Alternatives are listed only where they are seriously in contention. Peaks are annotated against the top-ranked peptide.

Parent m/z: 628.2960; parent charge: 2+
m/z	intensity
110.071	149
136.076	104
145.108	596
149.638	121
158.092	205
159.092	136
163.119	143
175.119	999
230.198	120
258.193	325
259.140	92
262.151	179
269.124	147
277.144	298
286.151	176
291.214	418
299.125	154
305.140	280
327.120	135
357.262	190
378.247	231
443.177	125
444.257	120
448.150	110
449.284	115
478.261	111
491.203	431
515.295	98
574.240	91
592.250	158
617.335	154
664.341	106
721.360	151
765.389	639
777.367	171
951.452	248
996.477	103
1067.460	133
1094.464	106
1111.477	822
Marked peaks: 175.119 = y1; 478.261 = y4; 664.341 = y5; 765.389 = y6; 951.452 = y8; 305.140 = b1; 491.203 = b3; 592.250 = b4; 158.092 = y1-NH3; 259.140 = y2-NH3; 574.240 = b4-H2O; 277.144 = a1; 159.092 = imm(W); 145.108 = tag ion
Possible identities: {"(+144.10)-C(+57.02)ADTWTTTR": 0.99}
Mods: an iTRAQ 4-plex tag on the N-terminus and carbamidomethylation on C1
Elemental formula: C49[13C]3H82N15[15N]O18S
Theoretical neutral mass: 1254.5785 Da
Mass error: -0.8 ppm
Matched intensity: 48%
Cleavages seen: 5 of 8
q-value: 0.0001
Source protein: Maestro heat-like repeat-containing protein family member 1 (Mroh1, E0CZ22)
Species: Mus musculus
Observed mass: 1254.577 Da
Order taken from the database: A2-D3

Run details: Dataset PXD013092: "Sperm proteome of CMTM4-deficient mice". The analysed material came from Mus musculus. Recorded for this sample: material: sperm; itraq mix: Cmtm4 knockout and wild type. The proteins had been digested by trypsin. Recorded on Q Exactive.